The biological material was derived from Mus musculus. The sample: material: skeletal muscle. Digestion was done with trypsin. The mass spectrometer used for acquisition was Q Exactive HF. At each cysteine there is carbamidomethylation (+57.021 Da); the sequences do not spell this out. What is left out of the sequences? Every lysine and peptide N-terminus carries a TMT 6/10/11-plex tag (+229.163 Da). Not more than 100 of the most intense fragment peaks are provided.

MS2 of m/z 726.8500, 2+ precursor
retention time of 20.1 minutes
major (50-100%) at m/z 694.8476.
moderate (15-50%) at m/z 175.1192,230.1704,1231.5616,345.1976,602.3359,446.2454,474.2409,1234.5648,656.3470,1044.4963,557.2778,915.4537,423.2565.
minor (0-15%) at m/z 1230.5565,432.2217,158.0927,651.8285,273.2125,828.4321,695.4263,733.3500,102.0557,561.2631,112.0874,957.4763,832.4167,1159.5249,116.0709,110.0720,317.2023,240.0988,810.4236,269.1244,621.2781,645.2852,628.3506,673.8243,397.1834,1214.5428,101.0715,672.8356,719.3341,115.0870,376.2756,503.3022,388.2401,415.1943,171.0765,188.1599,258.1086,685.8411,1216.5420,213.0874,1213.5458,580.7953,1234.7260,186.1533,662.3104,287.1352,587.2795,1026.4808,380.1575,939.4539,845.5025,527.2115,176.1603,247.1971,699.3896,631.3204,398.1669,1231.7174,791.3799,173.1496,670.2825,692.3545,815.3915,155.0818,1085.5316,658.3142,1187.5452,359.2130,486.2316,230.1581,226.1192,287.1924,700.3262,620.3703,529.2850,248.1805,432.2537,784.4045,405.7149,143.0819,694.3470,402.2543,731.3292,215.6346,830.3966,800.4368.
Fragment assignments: precursor-CH4SO^2 694.8476, y_1 175.1192, intact tag 230.1704, b_1 345.1976, a_2 446.2454, b_2 474.2409, b_4-CH4SO 656.3470, y_9-CH4SO 1044.4963, b_3-CH4SO 557.2778, y_8-CH4SO 915.4537, y_3 432.2217, y_1-NH3 158.0927, b_6-CH4SO 828.4321, y_6 733.3500, imm E 102.0557, y_4 561.2631, imm R-NH3 112.0874, b_7-CH4SO 957.4763, y_7 832.4167, a_1 317.2023, b_3 621.2781, y_5-NH3 645.2852, imm Q 101.0715, y_3-NH3 415.1943, y_5 662.3104, y_2-NH3 287.1352, b_5 791.3799, y_7-NH3 815.3915, b_8-CH4SO 1085.5316
Likeliest peptide: DEM(+15.99)VATEQER - firm
Monoisotopic mass: 1451.6765 Da
Intensity explained: 56%
Bonds covered: 8 of 9
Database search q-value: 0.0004
Species: Mus musculus